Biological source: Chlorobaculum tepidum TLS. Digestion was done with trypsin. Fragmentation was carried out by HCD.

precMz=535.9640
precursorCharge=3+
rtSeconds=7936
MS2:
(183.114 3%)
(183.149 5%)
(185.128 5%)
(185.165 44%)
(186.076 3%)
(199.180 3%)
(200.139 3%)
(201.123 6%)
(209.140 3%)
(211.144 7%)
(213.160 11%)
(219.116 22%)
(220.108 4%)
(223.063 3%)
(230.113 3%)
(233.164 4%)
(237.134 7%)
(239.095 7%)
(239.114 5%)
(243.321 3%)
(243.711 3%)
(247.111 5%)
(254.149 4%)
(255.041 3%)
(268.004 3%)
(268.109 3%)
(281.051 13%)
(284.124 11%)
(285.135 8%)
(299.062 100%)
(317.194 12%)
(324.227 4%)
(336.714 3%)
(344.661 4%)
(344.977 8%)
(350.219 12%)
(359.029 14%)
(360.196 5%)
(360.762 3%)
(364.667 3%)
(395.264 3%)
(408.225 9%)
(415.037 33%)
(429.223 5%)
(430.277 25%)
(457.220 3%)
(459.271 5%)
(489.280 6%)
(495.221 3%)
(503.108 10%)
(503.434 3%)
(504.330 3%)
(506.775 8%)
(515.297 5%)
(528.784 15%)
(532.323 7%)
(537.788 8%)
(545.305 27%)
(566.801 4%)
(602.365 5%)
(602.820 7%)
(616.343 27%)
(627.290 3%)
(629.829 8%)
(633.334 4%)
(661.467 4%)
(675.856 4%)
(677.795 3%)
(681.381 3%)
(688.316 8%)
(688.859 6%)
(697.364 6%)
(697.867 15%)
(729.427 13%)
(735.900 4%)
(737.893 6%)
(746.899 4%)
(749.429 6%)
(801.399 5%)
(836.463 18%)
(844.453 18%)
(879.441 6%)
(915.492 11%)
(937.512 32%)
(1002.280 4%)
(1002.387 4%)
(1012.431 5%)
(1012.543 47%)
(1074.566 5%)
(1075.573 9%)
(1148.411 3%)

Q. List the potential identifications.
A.
* LVTAFHTSFLNTVR | near certain

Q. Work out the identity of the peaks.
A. 185.165 [a2] | 213.160 [b2] | 429.223 [b8++] | 457.220 [int(TAFH)] | 489.280 [y4] | 528.784 [y9-H2O++] | 537.788 [y9++] | 602.365 [y5] | 688.859 [y12-NH3++] | 697.364 [y12++] | 737.893 [y13-H2O++] | 746.899 [y13++] | 749.429 [y6] | 836.463 [y7] | 937.512 [y8] | 1074.566 [y9]
Probable co-eluting peptide: M(+15.99)VLVHPADIADIAAR, 3+, precursor 536.62. Ions: 247.111 [b2] | 317.194 [y3] | 360.196 [b3] | 430.277 [y4] | 545.305 [y5] | 616.343 [y6] | 729.427 [y7] | 844.453 [y8] | 879.441 [b8] | 915.492 [y9] | 1012.543 [y10]